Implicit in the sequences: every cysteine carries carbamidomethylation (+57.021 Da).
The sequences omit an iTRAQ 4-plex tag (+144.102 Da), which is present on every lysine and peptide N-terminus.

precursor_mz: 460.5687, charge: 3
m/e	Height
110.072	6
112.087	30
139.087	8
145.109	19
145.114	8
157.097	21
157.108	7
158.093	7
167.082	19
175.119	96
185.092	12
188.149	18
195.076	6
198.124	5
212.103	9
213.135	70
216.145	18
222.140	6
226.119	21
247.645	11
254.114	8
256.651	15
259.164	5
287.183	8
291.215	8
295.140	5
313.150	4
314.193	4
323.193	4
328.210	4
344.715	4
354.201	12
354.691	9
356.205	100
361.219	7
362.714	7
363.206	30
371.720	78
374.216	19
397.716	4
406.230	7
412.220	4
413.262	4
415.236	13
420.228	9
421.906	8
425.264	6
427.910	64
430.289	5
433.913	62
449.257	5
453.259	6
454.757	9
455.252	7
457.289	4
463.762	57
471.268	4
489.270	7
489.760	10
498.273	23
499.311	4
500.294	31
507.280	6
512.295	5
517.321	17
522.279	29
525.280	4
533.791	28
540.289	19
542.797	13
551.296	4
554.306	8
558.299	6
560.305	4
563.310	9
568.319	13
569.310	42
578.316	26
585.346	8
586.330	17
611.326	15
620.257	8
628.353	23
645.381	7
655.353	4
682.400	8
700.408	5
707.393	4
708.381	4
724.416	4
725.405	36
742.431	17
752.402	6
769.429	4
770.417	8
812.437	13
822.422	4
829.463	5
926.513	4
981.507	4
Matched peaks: 175.119 y1 +R, 430.289 y3 +VR, 517.321 y4 +S, 259.164 y4^2, 645.381 y5 +Q, 323.193 y5^2, 742.431 y6 +P, 371.720 y6^2, 829.463 y7 +S, 415.236 y7^2, 926.513 y8 +P, 463.762 y8^2, 216.145 b1 +A, 287.183 b2 +A, 157.108 y1-H2O, 158.093 y1-NH3, 314.193 y2-NH3, 413.262 y3-NH3, 499.311 y4-H2O, 500.294 y4-NH3, 628.353 y5-NH3, 724.416 y6-H2O, 725.405 y6-NH3, 362.714 y6-H2O^2, 363.206 y6-NH3^2, 812.437 y7-NH3, 406.230 y7-H2O^2, 454.757 y8-H2O^2, 455.252 y8-NH3^2, 498.273 y9-H3PO4^2, 533.791 y10-H3PO4^2, 356.205 b3-H3PO4, 453.259 b4-H3PO4, 540.289 b5-H3PO4, 620.257 b5-H2O, 554.306 b10-H3PO4^2, 188.149 a1, 427.910 precursor-H3PO4^3, 157.097 int(PS-CO), 167.082 int(PS-H2O), 185.092 int(PS), 198.124 int(PQ-CO), 226.119 int(PQ), 295.140 int(SPQ-H2O), 313.150 int(SPQ), 412.220 int(PQSV), 471.268 int(QSVR), 568.319 int(PQSVR), 112.087 immonium R-NH3, 145.109 tag ion
Ranking: {"AAS[Phospho]PSPQSVRR": 0.98}
PTMs: phosphorylation on S3
Formula: C51[13C]3H95N19[15N]O20P
Monoisotopic mass: 1378.6840 Da
Share of listed intensity explained: 63%
Source protein: Serine/arginine repetitive matrix protein 1 (Srrm1, Q52KI8)
Taxon: Mus musculus
Measured neutral mass: 1378.684 Da

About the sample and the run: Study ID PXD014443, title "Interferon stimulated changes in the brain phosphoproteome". The sample was taken from Mus musculus. Conditions of this sample: material: primary astrocytes; extract: singly phosphorylated peptides; fraction: 2. The proteins had been digested by trypsin. Data were collected on Q Exactive.